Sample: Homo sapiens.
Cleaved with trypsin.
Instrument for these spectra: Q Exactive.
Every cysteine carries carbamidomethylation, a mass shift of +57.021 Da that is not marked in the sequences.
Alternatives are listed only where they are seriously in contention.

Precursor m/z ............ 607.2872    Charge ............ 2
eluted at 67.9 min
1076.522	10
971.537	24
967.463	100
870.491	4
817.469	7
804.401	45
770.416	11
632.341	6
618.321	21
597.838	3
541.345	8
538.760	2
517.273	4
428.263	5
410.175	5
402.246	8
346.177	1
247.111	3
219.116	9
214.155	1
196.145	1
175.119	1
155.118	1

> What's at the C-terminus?
R (arginine).

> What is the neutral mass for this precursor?
From (m/z − 1.00728) × 2 we get 1212.560 Da.

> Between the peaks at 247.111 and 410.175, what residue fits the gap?
The two peaks differ by 163.064; this matches tyrosine (Y), residue mass 163.063.

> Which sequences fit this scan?
M(+15.99)VYWTDVAGR (prob. 0.99)

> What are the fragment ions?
{"175.119": "y1", "219.116": "a2", "247.111": "b2", "346.177": "b3-CH4SO", "402.246": "y4", "410.175": "b3", "517.273": "y5", "618.321": "y6", "804.401": "y7", "967.463": "y8"}

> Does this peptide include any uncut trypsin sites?
None present.

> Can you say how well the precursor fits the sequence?
With a calculated m/z of 607.2871, the error comes to +0.1 ppm.

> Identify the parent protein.
Nidogen-2 (NID2, Q14112), residues 1155 to 1164.